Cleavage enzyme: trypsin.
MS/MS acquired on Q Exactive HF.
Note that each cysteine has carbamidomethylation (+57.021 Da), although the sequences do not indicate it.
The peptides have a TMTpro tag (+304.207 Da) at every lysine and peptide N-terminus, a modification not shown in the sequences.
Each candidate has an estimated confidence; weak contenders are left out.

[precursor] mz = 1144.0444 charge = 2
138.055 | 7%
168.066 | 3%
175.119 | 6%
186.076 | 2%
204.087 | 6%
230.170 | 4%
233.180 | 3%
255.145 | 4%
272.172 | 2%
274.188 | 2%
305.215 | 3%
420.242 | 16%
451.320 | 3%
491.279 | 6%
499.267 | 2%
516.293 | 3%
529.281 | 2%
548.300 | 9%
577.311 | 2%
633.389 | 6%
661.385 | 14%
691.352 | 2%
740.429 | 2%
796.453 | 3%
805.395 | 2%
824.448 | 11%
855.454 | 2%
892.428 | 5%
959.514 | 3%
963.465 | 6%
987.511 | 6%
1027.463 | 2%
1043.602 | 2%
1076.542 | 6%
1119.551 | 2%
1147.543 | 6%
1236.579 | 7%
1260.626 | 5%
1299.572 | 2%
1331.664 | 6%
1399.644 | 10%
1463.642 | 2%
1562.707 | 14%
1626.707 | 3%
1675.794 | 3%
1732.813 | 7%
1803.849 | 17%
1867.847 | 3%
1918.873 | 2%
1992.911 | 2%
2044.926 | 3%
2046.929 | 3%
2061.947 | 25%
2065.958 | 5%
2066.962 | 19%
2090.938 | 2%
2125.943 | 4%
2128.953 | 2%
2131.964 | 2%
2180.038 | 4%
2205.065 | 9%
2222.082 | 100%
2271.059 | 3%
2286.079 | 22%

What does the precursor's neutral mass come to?
Neutral mass: 2286.074 Da; formula: (m/z − 1.00728) × 2.

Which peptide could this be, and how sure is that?
DAGIYYCLASNNYGM[+15.9949]VR
Match confidence: very high, 99%

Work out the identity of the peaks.
175.119 (y1) | 274.188 (y2) | 1027.463 (y9) | 1463.642 (y12) | 1626.707 (y13) | 1867.847 (y16) | 420.242 (b1) | 491.279 (b2) | 548.300 (b3) | 661.385 (b4) | 824.448 (b5) | 987.511 (b6) | 1147.543 (b7) | 1260.626 (b8) | 1331.664 (b9) | 577.311 (y5-CH4SO) | 691.352 (y6-CH4SO) | 805.395 (y7-CH4SO) | 892.428 (y8-CH4SO) | 963.465 (y9-CH4SO) | 1076.542 (y10-CH4SO) | 1236.579 (y11-CH4SO) | 1399.644 (y12-CH4SO) | 1562.707 (y13-CH4SO) | 1675.794 (y14-CH4SO) | 1732.813 (y15-CH4SO) | 1803.849 (y16-CH4SO) | 633.389 (a4) | 796.453 (a5) | 959.514 (a6) | 1119.551 (a7) | 305.215 (cleaved tag)